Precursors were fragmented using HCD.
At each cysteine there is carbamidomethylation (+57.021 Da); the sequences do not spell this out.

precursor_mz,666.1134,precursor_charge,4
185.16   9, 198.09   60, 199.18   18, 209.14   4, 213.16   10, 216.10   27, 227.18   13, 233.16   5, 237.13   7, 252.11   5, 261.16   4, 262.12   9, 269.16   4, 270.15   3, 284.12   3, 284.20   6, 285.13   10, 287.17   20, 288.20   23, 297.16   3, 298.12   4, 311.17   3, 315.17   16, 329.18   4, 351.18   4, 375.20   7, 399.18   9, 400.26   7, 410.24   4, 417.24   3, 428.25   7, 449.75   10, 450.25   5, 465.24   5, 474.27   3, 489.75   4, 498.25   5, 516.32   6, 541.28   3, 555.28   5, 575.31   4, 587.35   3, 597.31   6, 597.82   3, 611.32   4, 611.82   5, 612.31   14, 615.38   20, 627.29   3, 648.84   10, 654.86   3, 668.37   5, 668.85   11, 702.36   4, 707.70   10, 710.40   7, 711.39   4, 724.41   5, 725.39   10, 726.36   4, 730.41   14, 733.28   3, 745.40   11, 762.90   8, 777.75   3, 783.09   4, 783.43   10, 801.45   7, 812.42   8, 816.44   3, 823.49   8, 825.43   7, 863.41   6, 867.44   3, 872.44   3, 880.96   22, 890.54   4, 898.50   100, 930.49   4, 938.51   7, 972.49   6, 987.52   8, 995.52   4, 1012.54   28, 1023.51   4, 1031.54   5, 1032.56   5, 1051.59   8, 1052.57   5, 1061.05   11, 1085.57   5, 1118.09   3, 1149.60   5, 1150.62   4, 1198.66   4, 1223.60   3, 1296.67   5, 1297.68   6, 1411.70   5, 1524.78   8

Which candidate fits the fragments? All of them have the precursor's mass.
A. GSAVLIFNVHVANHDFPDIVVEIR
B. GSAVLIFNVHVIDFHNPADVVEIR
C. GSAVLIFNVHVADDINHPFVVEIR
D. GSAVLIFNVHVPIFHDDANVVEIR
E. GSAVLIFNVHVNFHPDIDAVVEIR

B
b and y ions matched in the spectrum: 18 for A, 27 for B, 17 for C, 17 for D and 18 for E.

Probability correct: 0.99
Annotation: internal VL-CO = 185.16 | b3-H2O = 198.09 | internal LI-CO = 199.18 | internal VH-CO = 209.14 | internal VL = 213.16 | b3 = 216.10 | internal LI = 227.18 | internal IF-CO = 233.16 | internal VH = 237.13 | internal HN = 252.11 | internal IF = 261.16 | internal FN = 262.12 | internal PAD = 284.12 | internal AVL = 284.20 | internal FH = 285.13 | a4 = 287.17 | y2 = 288.20 | b4-H2O = 297.16 | b4 = 315.17 | internal NVH = 351.18 | internal IFN = 375.20 | internal FHN = 399.18 | a5 = 400.26 | b5-H2O = 410.24 | y3 = 417.24 | b5 = 428.25 | y8++ = 449.75 | internal HVID = 465.24 | internal IFNV = 474.27 | internal FNVH = 498.25 | y4 = 516.32 | y10++ = 575.31 | y5 = 615.38 | y11++ = 648.84 | y18+++ = 707.70 | y6 = 730.41 | y19+++ = 745.40 | y13++ = 762.90 | y20+++ = 783.09 | y20+++ 13C = 783.43 | y7 = 801.45 | y14++ = 812.42 | b15-H2O++ = 816.44 | y15-NH3++ = 872.44 | y15++ = 880.96 | y8 = 898.50 | y16++ = 930.49 | y17++ = 987.52 | y9-NH3 = 995.52 | y9 = 1012.54 | y18++ = 1061.05 | y10 = 1149.60 | y11 = 1296.67 | y11 13C = 1297.68 | y12 = 1411.70 | y13 = 1524.78